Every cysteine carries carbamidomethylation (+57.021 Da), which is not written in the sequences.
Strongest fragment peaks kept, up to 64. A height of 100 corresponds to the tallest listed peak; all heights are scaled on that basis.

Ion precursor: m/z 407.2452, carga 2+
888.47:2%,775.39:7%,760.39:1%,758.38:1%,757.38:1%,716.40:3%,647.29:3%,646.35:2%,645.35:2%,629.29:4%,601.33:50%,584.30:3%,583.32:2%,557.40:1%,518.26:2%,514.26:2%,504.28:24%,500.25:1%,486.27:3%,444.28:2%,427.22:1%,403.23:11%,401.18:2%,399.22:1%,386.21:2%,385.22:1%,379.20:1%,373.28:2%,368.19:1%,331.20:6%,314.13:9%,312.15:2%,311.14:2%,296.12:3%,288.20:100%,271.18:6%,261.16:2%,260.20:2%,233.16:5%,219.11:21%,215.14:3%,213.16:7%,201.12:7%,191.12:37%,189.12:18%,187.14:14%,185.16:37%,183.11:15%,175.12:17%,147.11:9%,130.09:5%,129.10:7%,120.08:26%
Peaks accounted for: 175.12 y1; 288.20 y2; 403.23 y3; 504.28 y4; 601.33 y5; 213.16 b2; 271.18 y2-NH3; 385.22 y3-H2O; 386.21 y3-NH3; 486.27 y4-H2O; 583.32 y5-H2O; 584.30 y5-NH3; 185.16 a2; 296.12 int(PTD-H2O); 314.13 int(PTD); 427.22 int(PTDL)
Leading candidate: LVPTDLR (secure)
PTMs: none; Monoisotopic mass: 812.4756 Da; Mass error: +0.3 ppm; Intensity explained: 55%; Cleavages seen: 5 of 6; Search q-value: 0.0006; Protein: Uridine diphosphate glucose pyrophosphatase NUDT14 (Nudt14, Q9D142); Taxon: Mus musculus; Measured neutral mass: 812.476 Da; Residues whose order the peaks leave open: L1-V2

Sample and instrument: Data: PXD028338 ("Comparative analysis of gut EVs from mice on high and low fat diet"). Species: Mus musculus. Protein digestion was performed with trypsin. The peptides were measured on Q Exactive HF.